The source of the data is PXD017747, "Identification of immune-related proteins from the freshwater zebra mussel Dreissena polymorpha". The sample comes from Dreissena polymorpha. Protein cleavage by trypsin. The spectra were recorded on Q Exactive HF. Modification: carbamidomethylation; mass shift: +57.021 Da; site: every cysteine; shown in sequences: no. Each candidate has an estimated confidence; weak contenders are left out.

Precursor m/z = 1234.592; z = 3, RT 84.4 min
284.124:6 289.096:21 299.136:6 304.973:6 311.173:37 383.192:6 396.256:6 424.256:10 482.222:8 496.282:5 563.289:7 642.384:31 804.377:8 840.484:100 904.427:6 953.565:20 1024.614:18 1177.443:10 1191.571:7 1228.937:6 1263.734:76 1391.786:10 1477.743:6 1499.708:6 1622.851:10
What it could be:
  YYADENGYNSPGSLFCAAVCAGAPAAAIPTPADVIK: weak, 60%
  another sequence or form: weak, 40%
Measured neutral mass: 3700.754 Da
Identified fragments:
internal PAD 284.124
internal CAG 289.096
a2 299.136
internal APAA 311.173
internal PADV 383.192
internal PAAAI 424.256
internal PTPAD 482.222
y6 642.384
y8 840.484
y9 953.565
y10 1024.614
b10 1177.443
y13 1263.734
y15 1391.786
y17 1622.851